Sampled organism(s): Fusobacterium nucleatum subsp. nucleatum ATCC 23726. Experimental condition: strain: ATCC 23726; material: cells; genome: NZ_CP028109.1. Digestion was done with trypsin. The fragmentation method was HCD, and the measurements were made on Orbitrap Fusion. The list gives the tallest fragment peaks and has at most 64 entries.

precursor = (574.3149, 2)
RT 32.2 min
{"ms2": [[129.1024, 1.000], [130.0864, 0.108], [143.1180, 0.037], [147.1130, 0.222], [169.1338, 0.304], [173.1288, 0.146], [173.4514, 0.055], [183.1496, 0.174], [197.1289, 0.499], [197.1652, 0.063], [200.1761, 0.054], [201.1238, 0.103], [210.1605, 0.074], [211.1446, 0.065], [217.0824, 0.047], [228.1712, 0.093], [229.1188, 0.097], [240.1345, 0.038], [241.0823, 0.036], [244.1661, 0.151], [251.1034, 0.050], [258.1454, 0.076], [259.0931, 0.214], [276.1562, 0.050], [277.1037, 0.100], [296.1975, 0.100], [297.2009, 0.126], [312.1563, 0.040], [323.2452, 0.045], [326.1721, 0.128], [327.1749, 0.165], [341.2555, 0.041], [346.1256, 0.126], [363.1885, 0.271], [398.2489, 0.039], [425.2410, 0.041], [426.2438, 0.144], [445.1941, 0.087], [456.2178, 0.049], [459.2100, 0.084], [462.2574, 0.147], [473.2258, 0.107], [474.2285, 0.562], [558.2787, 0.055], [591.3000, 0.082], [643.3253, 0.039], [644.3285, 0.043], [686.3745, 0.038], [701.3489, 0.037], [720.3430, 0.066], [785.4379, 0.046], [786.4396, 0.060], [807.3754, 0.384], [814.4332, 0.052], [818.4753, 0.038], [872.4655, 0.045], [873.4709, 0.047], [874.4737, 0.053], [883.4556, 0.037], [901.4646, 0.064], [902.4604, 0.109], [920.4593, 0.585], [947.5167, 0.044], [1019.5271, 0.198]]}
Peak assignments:
ion	m/z
y1	147.1130
y2	276.1562
y3	363.1885
y4	462.2574
y5	591.3000
y6	720.3430
y7	807.3754
y8	920.4593
y9	1019.5271
b2	228.1712
b3	341.2555
b6	686.3745
b7	785.4379
y1-18	129.1024
y1-17	130.0864
y2-18	258.1454
b2-18	210.1605
b2-17	211.1446
b3-18	323.2452
a2	200.1761
internal SEE	346.1256
internal SEEV	445.1941
internal ISEE	459.2100
Interpretation: KVISEEVSEK
Match confidence: almost certain
Mods: none | Chemical formula: C49H86N12O19 | Theoretical neutral mass: 1146.6132 Da | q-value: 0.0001 | Protein's organism: Fusobacterium nucleatum | Measured neutral mass: 1146.615 Da | Residues the ladder does not order: none